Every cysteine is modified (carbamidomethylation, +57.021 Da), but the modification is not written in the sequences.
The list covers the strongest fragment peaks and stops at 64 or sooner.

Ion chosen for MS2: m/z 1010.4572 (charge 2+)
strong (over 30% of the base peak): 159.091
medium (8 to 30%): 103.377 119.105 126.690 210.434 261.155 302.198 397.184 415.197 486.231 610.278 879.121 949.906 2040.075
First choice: EVWAVGGSNTM[+15.9949]YVSFDGGK, probability 60%; something else, probability 40%
Observed mass: 2018.900 Da
Peak assignments: W immonium at 159.091; y3 at 261.155; b3-H2O at 397.184; b3 at 415.197; b4 at 486.231; y6 at 610.278

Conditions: Origin (species): Phaeodactylum tricornutum. Sample details: strain: Pt1 CCMP2561; material: cells; time: 7 days. Proteolytic enzyme: trypsin. The instrument was Q Exactive HF, and the fragmentation method was HCD.